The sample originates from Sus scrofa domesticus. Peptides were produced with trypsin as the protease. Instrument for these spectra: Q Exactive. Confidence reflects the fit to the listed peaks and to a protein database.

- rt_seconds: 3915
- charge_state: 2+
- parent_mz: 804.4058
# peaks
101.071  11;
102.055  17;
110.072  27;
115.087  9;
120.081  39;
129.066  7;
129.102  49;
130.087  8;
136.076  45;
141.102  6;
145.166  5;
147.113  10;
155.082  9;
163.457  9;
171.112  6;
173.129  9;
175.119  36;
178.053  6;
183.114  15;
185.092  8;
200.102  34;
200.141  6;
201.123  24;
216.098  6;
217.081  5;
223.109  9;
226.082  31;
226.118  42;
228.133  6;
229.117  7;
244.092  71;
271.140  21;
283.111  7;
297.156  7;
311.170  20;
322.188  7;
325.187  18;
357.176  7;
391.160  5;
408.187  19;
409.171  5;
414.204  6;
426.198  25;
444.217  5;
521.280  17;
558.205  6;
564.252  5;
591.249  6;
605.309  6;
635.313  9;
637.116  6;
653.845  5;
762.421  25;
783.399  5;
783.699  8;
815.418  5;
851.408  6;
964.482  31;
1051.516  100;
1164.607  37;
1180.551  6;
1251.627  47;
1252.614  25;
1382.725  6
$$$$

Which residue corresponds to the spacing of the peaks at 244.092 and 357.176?
Here the gap is 113.084, a match for leucine or isoleucine (L/I) with its residue mass of 113.084.

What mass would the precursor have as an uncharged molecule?
That works out to 1606.797 Da: (m/z − 1.00728) × 2.

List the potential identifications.
ENISISSDQLAQFR
Reliability: secure, 99%

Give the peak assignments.
101.071  imm. Q
102.055  a1
120.081  imm. F
173.129  int IS-CO
175.119  y1
183.114  int IS-H2O
200.102  int AQ
200.141  int NI-CO
201.123  int IS
216.098  a2
226.082  b2-H2O
228.133  int NI
244.092  b2
322.188  y2
357.176  b3
426.198  b4-H2O
521.280  y4
762.421  y6
964.482  y8
1051.516  y9
1164.607  y10
1251.627  y11

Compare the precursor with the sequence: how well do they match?
Compared with the calculated m/z (804.4048), the error amounts to +1.2 ppm.

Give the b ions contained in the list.
b2 and b3.

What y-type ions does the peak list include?
y1, y2, y4, y6, y8, y9, y10 and y11.